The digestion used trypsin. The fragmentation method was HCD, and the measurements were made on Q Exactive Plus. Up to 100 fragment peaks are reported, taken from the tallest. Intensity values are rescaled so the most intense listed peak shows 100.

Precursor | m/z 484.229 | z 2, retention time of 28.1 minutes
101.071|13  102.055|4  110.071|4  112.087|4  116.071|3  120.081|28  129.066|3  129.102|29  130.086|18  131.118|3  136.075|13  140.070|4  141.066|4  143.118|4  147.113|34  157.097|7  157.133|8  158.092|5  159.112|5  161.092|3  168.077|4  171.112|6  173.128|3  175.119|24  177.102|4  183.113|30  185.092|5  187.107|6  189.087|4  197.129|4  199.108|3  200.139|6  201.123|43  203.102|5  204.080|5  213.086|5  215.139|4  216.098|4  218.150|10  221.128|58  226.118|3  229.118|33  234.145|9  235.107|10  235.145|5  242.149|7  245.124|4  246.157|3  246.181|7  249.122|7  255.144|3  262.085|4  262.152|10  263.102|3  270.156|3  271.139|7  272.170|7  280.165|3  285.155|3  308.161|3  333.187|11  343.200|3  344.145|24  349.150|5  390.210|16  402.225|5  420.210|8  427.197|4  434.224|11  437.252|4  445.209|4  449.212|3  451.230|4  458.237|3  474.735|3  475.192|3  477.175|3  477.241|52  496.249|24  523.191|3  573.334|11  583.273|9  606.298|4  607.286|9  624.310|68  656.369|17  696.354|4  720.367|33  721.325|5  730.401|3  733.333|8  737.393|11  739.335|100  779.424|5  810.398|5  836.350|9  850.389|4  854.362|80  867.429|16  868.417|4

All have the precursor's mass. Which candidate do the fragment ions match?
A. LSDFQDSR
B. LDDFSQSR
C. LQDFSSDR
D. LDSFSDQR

B, namely LDDFSQSR.

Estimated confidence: 0.99
Fragment assignments: 101.07 (immonium Q) | 112.09 (immonium R-NH3) | 120.08 (immonium F) | 158.09 (y1-NH3) | 175.12 (y1) | 201.12 (a2) | 216.10 (int(SQ)) | 229.12 (b2) | 235.11 (int(FS)) | 245.12 (y2-NH3) | 262.15 (y2) | 263.10 (int(DF)) | 344.15 (b3) | 390.21 (y3) | 477.24 (y4) | 606.30 (y5-H2O) | 607.29 (y5-NH3) | 624.31 (y5) | 721.33 (y6-H2O) | 739.34 (y6) | 836.35 (y7-H2O) | 854.36 (y7)